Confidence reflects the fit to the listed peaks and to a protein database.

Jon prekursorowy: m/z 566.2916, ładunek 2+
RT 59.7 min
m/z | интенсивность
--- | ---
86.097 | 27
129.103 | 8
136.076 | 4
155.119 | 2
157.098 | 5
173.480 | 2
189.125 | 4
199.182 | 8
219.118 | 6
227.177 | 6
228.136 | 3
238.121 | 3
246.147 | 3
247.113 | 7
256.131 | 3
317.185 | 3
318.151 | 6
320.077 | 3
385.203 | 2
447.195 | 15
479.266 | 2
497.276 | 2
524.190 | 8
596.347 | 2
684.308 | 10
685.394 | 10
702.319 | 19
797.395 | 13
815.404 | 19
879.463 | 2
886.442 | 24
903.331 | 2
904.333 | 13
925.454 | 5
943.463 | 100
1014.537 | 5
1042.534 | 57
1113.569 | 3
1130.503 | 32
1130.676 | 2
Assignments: 86.10 (imm. L/I), 129.10 (internal GV-CO), 157.10 (internal GV), 189.13 (y2), 219.12 (a2), 228.14 (y3-H2O), 238.12 (internal PGT-H2O), 246.15 (y3), 247.11 (b2), 256.13 (internal PGT), 317.19 (y4), 318.15 (b3), 447.20 (b4), 497.28 (internal PGTIAG), 684.31 (b7-H2O), 685.39 (y8), 702.32 (b7), 797.40 (b8-H2O), 815.40 (b8), 879.46 (b10-CH4SO), 886.44 (b9), 925.45 (b10-H2O), 943.46 (b10), 1014.54 (a11), 1042.53 (b11)
Top candidate: M(ox)VAEPGTIAGVA
How sure: high
Precursor mass error: +4.0 ppm | Share of listed intensity explained: 79% | From protein: CD99 antigen-like protein 2 (CD99L2, Q8TCZ2) | Residues: 180-191 | Order not shown by the fragments: M1-V2, P5-T7

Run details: Organism(s): Homo sapiens. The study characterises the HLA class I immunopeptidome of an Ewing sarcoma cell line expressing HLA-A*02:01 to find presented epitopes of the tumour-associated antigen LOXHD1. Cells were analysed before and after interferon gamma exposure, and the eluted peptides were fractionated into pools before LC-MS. Sample details: run type: fraction series; strain: SK-N-MC expressing HLA-A*02:01; material: cells; health: Ewing sarcoma; treatment: untreated; extract: HLA class I peptides (bb7.2 immunoprecipitation); fraction: 7. No digest: the peptides were measured without adding a protease. The mass spectrometer was Orbitrap Fusion.